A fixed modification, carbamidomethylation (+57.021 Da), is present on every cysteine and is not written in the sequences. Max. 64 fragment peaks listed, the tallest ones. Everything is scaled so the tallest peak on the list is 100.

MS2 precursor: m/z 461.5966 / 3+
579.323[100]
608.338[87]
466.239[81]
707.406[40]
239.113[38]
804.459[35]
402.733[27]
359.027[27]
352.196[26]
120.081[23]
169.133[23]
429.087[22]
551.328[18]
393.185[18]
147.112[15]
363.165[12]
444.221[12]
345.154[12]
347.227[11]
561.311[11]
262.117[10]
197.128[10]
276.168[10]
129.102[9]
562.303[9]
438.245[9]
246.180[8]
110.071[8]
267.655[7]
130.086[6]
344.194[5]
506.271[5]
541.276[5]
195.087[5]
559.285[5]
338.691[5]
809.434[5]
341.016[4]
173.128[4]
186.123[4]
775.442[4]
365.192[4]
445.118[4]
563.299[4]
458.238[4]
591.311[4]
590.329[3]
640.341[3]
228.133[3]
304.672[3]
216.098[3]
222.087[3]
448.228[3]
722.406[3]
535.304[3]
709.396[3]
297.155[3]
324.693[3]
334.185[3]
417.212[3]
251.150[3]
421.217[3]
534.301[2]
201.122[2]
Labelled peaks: b5+ = 579.323, y5+ = 608.338, b4+ = 466.239, y6+ = 707.406, b2+ = 239.113, y7+ = 804.459, y7++ = 402.733, b3+ = 352.196, imm(F) = 120.081, internal PV-CO = 169.133, a5+ = 551.328, y1+ = 147.112, internal FNT = 363.165, internal FNT-H2O = 345.154, y3+ = 347.227, b5-H2O+ = 561.311, internal FN = 262.117, internal PV = 197.128, y1-H2O+ = 129.102, a4+ = 438.245, y2+ = 246.180, imm(H) = 110.071, y1-NH3+ = 130.086, internal PVF = 344.194, internal PVFNT = 559.285, b6++ = 338.691, internal TV-CO = 173.128, b7+ = 775.442, internal HLN = 365.192, internal PVFN = 458.238, y5-NH3+ = 591.311, y5-H2O+ = 590.329, internal LN = 228.133, y5++ = 304.672, internal NT = 216.098, b4-H2O+ = 448.228, b3-H2O+ = 334.185, internal HL = 251.150, internal TV = 201.122
Likeliest peptide: THLNLPVFNTVK [0.99]
Mods: none
Calculated monoisotopic mass: 1381.7718 Da
Error: -2.8 ppm
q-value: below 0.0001
From protein: Succinate--CoA ligase [ADP/GDP-forming] subunit alpha, mitochondrial (NEZAVI_LOCUS9860, A0A9P0HFG9)
Protein's organism: Nezara viridula

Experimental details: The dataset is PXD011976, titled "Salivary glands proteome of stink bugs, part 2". In terms of species, the sample is from Nezara viridula. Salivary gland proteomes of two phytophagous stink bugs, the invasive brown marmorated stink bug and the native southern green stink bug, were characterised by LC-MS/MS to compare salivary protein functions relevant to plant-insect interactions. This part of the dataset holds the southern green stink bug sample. The sample: material: salivary glands; sex and stage: mature female; extract: soluble protein extract, trypsin digest. Protein cleavage by trypsin. Recorded on Q Exactive Plus.